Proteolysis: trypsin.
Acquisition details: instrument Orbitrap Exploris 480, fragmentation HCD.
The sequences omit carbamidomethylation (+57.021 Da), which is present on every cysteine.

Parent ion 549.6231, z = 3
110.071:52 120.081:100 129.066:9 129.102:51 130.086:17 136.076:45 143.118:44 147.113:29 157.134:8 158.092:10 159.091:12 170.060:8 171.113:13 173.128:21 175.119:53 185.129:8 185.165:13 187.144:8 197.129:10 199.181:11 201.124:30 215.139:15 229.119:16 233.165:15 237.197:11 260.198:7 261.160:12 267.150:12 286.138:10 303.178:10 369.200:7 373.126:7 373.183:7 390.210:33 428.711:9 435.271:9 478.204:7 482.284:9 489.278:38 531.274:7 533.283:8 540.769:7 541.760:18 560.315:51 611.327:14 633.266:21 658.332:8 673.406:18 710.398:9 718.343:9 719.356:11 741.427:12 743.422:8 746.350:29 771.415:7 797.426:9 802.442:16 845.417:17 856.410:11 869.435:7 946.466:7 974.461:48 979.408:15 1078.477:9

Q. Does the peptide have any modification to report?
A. No modification to report.

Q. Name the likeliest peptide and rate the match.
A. MSREEIVEIAVSGAR
Match confidence: high

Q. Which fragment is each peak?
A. 158.092 -> y1-NH3 | 175.119 -> y1 | 303.178 -> y3 | 373.183 -> y4-NH3 | 390.210 -> y4 | 489.278 -> y5 | 560.315 -> y6 | 633.266 -> b5 | 673.406 -> y7 | 746.350 -> b6 | 802.442 -> y8 | 845.417 -> b7 | 946.466 -> a8 | 974.461 -> b8

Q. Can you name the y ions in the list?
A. y1, y3, y4, y5, y6, y7 and y8.